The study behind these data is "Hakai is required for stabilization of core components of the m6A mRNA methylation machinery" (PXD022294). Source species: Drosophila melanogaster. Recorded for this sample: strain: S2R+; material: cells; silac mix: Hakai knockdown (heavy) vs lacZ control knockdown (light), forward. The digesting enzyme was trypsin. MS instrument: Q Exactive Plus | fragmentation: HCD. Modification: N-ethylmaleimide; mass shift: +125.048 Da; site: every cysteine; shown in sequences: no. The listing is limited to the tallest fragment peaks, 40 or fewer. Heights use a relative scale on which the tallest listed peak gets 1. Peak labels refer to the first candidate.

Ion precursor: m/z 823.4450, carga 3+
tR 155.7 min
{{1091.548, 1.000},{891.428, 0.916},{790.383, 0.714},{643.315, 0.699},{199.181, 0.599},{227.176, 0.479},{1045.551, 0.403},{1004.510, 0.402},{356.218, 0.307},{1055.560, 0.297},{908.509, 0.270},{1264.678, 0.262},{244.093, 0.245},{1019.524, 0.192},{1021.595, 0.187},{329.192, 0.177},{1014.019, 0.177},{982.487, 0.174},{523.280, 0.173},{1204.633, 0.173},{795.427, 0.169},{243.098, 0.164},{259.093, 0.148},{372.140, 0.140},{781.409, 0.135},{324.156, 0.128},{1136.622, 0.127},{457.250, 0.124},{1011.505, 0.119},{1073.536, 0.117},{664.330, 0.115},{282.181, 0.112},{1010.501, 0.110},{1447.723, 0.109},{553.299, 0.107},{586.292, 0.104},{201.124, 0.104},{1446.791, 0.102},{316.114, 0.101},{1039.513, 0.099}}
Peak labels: 329.192 = y3 +SSK[+8.0142]; 457.250 = y4 +Q; 586.292 = y5 +E; 643.315 = y6 +G; 790.383 = y7 +F; 891.428 = y8 +T; 1004.510 = y9 +L; 1091.548 = y10 +S; 1204.633 = y11 +L; 1447.723 = y13 +DQ; 227.176 = b2 +LI; 356.218 = b3 +E; 795.427 = b7; 908.509 = b8 +L; 1021.595 = b9 +L; 1136.622 = b10 +D; 1264.678 = b11 +Q; 1073.536 = y10-H2O; 1446.791 = b13-H2O; 199.181 = a2; 201.124 = internal LS; 244.093 = internal DQ; 553.299 = internal PIDNL
Candidate sequences:
- LIEPIDNLLDQLSLTFGEQSSK[+8.0142], firm
Molecular formula: C103[13C]6H178N24[15N]2O38 | Monoisotopic mass: 2467.2937 Da | Precursor mass error: +7.9 ppm | Explained intensity: 73% | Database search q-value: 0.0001 | Protein: RNA-directed DNA polymerase (ORF, Q94885) | Species: Drosophila melanogaster | Measured neutral mass: 2467.313 Da